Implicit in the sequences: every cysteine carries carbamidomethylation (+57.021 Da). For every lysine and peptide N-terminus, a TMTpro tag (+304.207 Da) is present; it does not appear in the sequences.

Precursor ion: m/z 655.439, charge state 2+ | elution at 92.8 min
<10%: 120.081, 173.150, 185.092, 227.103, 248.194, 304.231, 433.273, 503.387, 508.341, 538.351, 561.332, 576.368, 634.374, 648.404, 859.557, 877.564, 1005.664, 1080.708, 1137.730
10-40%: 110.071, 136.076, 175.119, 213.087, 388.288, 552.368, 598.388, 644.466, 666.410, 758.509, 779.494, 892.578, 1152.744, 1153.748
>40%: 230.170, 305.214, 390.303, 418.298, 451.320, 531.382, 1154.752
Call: LLLGSAK (45%); else IIVGATK (15%)
The fragments do not clearly separate these candidates.
Matched peaks (first sequence): cleaved tag (305.21), a1 (390.30), b1 (418.30), y1 (451.32), a2 (503.39), b2 (531.38), b3 (644.47), y4-H2O (648.40), y4 (666.41), y5 (779.49), b6 (859.56), y6 (892.58)

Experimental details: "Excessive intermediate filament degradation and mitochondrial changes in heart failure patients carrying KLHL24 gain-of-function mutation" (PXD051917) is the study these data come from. This sample is of Homo sapiens origin. The digestion used trypsin. Tandem mass spectra were obtained on Orbitrap Exploris 480 by means of HCD fragmentation.